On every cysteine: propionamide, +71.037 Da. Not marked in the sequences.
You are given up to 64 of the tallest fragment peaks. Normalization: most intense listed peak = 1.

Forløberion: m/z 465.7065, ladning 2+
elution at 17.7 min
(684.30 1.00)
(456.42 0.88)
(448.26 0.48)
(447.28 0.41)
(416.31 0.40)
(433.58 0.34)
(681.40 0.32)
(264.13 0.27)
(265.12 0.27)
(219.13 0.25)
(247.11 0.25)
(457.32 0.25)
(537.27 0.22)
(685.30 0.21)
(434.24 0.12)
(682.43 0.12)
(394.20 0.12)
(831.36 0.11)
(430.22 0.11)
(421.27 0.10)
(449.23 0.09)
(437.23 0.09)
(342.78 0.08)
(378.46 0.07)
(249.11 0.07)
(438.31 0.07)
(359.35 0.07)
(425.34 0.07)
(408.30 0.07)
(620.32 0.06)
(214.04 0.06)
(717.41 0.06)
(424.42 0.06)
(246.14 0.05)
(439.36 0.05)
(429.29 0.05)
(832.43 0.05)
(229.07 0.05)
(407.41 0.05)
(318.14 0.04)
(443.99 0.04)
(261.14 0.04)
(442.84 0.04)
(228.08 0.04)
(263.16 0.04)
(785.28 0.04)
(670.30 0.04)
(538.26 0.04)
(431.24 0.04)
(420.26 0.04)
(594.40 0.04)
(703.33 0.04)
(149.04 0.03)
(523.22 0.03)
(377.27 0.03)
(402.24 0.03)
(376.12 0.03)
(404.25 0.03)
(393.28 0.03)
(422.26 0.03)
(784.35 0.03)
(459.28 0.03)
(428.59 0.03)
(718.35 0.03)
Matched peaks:
- y2, 261.14
- y3, 408.30
- y4, 537.27
- y5, 684.30
- y5^2+, 342.78
- y6, 831.36
- y6^2+, 416.31
- b2, 247.11
- b3, 394.20
- b4, 523.22
- b5, 670.30
- b6, 784.35
- b2-H2O, 229.07
- b3-H2O, 376.12
- a2, 219.13
- precursor-H2O^2+, 456.42
- y4 13C, 538.26
- y5 13C, 685.30
- y6 13C, 832.43
Sequence: VFM[Oxidation]EM[Oxidation]NK
Certainty: confident
PTMs: oxidation on M3 and oxidation on M5 | Monoisotopic mass: 929.3987 Da | Error: -0.2 ppm | Matched intensity: 47% | Cleavages seen: 6 of 6 | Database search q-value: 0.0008 | Taxon: Clostridioides difficile

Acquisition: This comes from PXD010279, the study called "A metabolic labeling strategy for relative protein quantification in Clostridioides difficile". The origin of the sample is Clostridioides difficile 630. Sample details: strain: 630Δerm; material: cells; extract: cytosolic protein fraction; medium: brain heart infusion (BHI) complex medium; time: late exponential phase; internal standard: 15N-labelled cells grown on 15N-CDCM. Peptides were generated by digestion with trypsin. Instrument: LTQ Orbitrap Velos (fragmentation by CID). Low-resolution MS/MS; allow 0.5 m/z on fragment masses.